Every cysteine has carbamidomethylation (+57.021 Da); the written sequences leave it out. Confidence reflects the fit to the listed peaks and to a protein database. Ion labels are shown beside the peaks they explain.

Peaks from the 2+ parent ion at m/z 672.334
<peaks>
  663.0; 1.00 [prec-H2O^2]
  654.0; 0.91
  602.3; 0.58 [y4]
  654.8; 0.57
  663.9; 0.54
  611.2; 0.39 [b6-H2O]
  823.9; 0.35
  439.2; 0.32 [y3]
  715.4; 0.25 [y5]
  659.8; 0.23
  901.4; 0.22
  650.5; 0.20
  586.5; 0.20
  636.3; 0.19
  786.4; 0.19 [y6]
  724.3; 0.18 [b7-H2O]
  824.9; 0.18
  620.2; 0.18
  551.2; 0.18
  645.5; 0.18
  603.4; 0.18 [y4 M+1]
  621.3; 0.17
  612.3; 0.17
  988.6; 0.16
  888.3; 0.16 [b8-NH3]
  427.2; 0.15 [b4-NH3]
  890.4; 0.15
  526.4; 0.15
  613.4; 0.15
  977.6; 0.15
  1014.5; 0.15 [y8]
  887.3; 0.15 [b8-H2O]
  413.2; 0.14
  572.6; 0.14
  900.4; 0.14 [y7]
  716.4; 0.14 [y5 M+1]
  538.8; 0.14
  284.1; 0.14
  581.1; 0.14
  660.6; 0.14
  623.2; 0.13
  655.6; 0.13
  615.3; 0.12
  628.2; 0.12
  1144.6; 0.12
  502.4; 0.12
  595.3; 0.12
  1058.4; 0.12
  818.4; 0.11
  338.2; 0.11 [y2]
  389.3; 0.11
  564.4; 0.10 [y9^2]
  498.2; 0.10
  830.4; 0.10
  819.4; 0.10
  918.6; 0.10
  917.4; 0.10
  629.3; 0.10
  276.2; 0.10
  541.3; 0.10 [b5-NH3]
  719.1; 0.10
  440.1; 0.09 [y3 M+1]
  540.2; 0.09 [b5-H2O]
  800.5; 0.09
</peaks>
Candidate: ESINNALYTYR
Confidence in the match: firm
Modifications: none
Chemical formula: C59H90N16O20
Explained intensity: 35%
Bonds covered: 8 of 10
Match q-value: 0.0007
Measured neutral mass: 1342.653 Da
Order taken from the database: E1-S2, Y10-R11

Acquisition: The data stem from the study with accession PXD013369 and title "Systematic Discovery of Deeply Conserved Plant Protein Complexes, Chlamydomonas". Sampled organism(s): Chlamydomonas reinhardtii. Co-fractionation mass spectrometry (CF-MS) of Chlamydomonas reinhardtii native protein extracts, used to find conserved plant protein complexes. Whole-organism extract of strain UTEX 90 was separated by size exclusion and by ion exchange chromatography. An attempted nuclear extract of the cell-wall-less strain UTEX 2337 was separated by size exclusion. Each fraction was analysed by LC-MS/MS. Conditions of this sample: run type: fraction series; strain: UTEX 2337 (cell wall-less); material: whole cells; extract: nuclear extract (CelLytic PN kit); method: size exclusion fractionation (BioSep-SEC-s4000), Orbitrap Fusion; fraction: 14. The digesting enzyme was trypsin. The fragment scans are low resolution (about ±0.5 m/z).